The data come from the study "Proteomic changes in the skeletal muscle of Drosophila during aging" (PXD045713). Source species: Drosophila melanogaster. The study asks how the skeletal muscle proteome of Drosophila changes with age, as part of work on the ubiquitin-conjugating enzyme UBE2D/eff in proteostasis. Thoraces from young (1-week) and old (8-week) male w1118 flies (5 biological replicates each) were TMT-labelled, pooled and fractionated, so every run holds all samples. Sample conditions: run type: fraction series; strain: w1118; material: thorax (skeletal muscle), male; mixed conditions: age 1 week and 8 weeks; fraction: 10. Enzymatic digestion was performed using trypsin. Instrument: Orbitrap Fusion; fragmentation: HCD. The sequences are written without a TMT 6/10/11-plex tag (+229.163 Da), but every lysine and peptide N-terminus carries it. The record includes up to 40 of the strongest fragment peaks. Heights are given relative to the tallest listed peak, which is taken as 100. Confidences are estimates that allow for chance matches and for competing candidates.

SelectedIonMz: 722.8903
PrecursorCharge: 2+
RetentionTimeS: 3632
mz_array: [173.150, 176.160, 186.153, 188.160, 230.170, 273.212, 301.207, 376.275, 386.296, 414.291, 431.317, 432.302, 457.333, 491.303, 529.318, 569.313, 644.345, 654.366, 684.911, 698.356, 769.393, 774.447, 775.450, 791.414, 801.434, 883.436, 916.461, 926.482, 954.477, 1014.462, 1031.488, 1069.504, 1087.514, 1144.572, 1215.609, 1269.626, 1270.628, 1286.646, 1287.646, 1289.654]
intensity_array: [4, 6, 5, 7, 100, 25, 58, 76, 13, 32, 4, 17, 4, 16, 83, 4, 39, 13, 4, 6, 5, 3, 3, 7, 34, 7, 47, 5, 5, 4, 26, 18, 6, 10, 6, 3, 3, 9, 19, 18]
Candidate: ALDDFYDK
Match confidence: high
Mods: only the fixed ones; Formula: C61[13C]8H103N11[15N]2O20; Theoretical neutral mass: 1443.7651 Da; Bonds covered: 7 of 7; Species: Drosophila melanogaster; Order not shown by the fragments: none
Annotated peaks:
- 230.170: whole tag
- 529.318: b3+
- 376.275: y1+
- 301.207: b1+
- 916.461: y5+
- 644.345: b4+
- 801.434: y4+
- 414.291: b2+
- 1031.488: y6+
- 273.212: a1+
- 1069.504: b7+
- 491.303: y2+
- 654.366: y3+
- 386.296: a2+
- 1144.572: y7+
- 791.414: b5+
- 954.477: b6+
- 926.482: a6+
- 1014.462: y6-NH3+